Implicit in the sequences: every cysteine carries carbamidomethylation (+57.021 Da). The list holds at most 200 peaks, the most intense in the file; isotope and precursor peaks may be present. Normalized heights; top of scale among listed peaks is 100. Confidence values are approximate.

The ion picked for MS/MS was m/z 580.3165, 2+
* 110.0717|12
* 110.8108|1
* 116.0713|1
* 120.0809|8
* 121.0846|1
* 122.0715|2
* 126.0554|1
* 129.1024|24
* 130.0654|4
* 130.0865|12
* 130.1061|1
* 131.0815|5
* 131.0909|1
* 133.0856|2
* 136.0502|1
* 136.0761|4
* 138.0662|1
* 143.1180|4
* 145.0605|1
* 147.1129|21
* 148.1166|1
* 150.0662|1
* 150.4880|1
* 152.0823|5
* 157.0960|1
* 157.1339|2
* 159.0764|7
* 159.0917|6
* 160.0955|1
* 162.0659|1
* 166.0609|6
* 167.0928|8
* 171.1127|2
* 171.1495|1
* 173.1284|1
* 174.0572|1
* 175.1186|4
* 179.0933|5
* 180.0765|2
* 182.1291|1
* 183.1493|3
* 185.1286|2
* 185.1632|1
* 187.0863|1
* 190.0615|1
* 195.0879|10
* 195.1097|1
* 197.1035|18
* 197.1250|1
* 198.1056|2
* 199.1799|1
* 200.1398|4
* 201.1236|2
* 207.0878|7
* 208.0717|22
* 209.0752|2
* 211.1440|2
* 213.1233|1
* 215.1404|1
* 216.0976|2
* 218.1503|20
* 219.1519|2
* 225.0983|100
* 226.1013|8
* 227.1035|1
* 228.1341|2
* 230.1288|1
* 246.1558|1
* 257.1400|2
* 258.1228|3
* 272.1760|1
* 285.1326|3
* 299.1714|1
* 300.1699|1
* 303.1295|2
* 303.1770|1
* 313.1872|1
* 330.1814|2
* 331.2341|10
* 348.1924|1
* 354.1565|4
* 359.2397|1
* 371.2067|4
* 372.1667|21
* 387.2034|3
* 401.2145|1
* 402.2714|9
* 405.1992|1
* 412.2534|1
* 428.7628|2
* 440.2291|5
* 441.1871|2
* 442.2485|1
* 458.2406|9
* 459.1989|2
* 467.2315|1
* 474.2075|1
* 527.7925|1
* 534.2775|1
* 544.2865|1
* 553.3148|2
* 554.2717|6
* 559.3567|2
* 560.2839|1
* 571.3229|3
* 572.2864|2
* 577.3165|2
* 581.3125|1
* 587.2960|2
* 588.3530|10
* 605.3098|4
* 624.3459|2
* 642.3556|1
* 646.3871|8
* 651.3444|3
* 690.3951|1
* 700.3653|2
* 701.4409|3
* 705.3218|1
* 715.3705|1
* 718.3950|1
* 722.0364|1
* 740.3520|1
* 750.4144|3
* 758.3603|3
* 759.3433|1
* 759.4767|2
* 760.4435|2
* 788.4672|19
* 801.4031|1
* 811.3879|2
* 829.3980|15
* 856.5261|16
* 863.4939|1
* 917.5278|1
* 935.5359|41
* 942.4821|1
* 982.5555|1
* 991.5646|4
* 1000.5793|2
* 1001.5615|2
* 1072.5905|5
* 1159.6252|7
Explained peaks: 147.1129: y1, 218.1503: y2, 331.2341: y3, 402.2714: y4, 588.3530: y5, 701.4409: y6, 788.4672: y7, 935.5359: y8, 1072.5905: y9, 225.0983: b2, 372.1667: b3, 459.1989: b4, 572.2864: b5, 758.3603: b6, 829.3980: b7, 942.4821: b8, 129.1024: y1-H2O, 130.0865: y1-NH3, 200.1398: y2-H2O, 201.1236: y2-NH3, 571.3229: y5-NH3, 917.5278: y8-H2O, 527.7925: y9-H2O^2+, 207.0878: b2-H2O, 354.1565: b3-H2O, 441.1871: b4-H2O, 554.2717: b5-H2O, 740.3520: b6-H2O, 811.3879: b7-H2O, 197.1035: a2, 544.2865: a5, 801.4031: a7, 1159.6252: precursor, 157.1339: internal AL-CO, 185.1286: internal AL, 230.1288: internal WA-CO, 257.1400: internal HF-CO, 258.1228: internal WA, 272.1760: internal IW-CO, 285.1326: internal HF, 300.1699: internal IW, 330.1814: internal FSI-H2O, 348.1924: internal FSI, 371.2067: internal IWA, 387.2034: internal SIW, 442.2485: internal WALA, 458.2406: internal SIWA, 110.0717: Imm-H, 120.0809: Imm-F, 159.0917: Imm-W, 121.0846: Imm-F 13C, 130.1061: y1-H2O 13C, 131.0909: y1-NH3 13C, 148.1166: y1 13C, 160.0955: Imm-W 13C, 198.1056: a2 13C, 219.1519: y2 13C, 226.1013: b2 13C, 227.1035: b2 13C2
Proposed peptide: SHFSIWALAK
Confidence: very high, 99%
Calculated mass: 1158.6186 Da
Precursor error: -0.1 ppm
Explained intensity: 69%
Protein match: Alpha-galactosidase (LOC100831756, I1I514)
Location: 281-290
Protein's organism: Brachypodium distachyon
Observed mass: 1158.618 Da
Order not shown by the fragments: none

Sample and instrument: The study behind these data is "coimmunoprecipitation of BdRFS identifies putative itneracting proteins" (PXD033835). organism=Brachypodium distachyon. Sample details: material: leaf; health: healthy; extract: co-immunoprecipitation eluate, in-gel trypsin digest. The peptides result from digestion with trypsin. The instrument in this experiment was Q Exactive HF. Note that fragments of known charge are reported as if singly charged.